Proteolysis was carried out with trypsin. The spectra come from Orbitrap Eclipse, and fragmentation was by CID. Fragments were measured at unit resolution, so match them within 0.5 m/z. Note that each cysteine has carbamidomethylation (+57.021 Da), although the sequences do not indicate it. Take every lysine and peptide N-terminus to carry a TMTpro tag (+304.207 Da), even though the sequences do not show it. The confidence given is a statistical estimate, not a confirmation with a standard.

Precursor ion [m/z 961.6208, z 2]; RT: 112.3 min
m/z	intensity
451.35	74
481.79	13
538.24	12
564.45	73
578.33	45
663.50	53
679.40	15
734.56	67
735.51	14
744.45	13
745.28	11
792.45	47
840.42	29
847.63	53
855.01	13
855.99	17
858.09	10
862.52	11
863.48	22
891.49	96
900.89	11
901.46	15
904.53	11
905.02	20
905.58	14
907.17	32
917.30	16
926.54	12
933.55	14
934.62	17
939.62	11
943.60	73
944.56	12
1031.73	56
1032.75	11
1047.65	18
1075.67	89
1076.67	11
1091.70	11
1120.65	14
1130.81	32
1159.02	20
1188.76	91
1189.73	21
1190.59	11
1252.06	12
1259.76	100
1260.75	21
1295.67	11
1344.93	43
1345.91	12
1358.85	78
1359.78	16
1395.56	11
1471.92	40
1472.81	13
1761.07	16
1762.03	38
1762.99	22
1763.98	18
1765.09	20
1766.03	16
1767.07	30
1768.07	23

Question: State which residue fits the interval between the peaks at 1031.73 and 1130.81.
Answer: The spacing comes out at 99.08. That corresponds to valine (V), residue mass 99.07.

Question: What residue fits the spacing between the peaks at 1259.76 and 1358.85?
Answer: Gap: 99.09 | Match: valine (V) | Residue mass: 99.07

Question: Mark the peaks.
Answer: y1 (451.35), y2 (564.45), b3 (578.33), y3 (663.50), b4 (679.40), y4 (734.56), y4 13C (735.51), b5 (792.45), y5 (847.63), b6 (891.49), a7 (934.62), y7 (1031.73), y7 13C (1032.75), a8 (1047.65), b8 (1075.67), b8 13C (1076.67), y8 (1130.81), b9 (1188.76), b9 13C (1189.73), b10 (1259.76), b10 13C (1260.75), y10 (1344.93), y10 13C (1345.91), b11 (1358.85), b11 13C (1359.78), b12 (1471.92), b12 13C (1472.81)

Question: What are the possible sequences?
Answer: {"GTDTLVALLAVLK": 0.90}

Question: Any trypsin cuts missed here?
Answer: No.

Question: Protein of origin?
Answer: Siderophore biosynthesis non-ribosomal peptide synthetase modules (KY5_3423, A0A291Q9R1), residues 523 to 535.